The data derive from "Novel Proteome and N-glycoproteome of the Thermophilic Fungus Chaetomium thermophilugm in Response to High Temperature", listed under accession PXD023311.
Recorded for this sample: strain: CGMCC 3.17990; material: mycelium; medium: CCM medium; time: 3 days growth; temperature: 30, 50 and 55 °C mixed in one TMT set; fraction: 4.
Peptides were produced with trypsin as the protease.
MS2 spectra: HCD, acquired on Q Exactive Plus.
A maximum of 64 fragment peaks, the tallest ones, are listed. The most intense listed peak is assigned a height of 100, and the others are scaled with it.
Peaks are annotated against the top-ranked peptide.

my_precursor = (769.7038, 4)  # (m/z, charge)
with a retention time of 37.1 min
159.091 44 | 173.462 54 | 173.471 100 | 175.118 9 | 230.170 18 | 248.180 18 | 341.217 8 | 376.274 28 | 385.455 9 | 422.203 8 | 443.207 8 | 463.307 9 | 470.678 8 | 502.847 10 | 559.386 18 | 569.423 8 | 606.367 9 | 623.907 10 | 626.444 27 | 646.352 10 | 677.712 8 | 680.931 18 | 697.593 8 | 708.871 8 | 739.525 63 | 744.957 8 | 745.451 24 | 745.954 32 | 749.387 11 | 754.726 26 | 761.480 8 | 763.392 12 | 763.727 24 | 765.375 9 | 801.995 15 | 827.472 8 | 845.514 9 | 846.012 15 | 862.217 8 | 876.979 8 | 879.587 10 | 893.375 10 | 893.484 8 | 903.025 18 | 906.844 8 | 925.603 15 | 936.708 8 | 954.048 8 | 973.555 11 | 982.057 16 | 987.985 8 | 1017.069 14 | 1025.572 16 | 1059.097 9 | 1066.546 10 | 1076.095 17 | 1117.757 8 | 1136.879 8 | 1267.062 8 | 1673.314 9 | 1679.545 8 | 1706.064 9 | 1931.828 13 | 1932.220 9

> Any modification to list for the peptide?
Yes, list a TMT 6/10/11-plex tag on the N-terminus, a TMT 6/10/11-plex tag on K21 and a TMT 6/10/11-plex tag on K22.

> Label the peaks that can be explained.
376.274 = y1 +K[+229.1629] | 502.847 = y5++ | 1117.757 = y6 +L | 559.386 = y6++ | 623.907 = y7++ +E | 680.931 = y8++ +N | 745.451 = y9++ +E | 801.995 = y10++ +I | 845.514 = y11++ +S | 903.025 = y12++ +D | 982.057 = y14++ +GT | 1025.572 = y15++ +S | 1076.095 = y16++ +T | 569.423 = b3 +[+229.1629]-LLL | 626.444 = b4 +G | 739.525 = b5 +I | 925.603 = b6 +W | 973.555 = y14-NH3++ | 1017.069 = y15-NH3++ | 159.091 = Imm-W | 230.170 = cleaved tag | 745.954 = y9++ isotope | 846.012 = y11++ isotope

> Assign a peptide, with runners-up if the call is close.
[+229.1629]-LLLGIWTSGTDSIENELSALK[+229.1629]K[+229.1629] [very high]

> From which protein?
Uncharacterized protein (CTHT_0071830, G0SFR4, Chaetomium thermophilum), residues 89 to 110.

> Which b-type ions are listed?
b3, b4, b5 and b6.

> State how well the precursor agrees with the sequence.
Taking 769.7032 as the calculated m/z, the error equals +0.8 ppm.

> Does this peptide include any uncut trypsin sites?
The count is 1, after K21.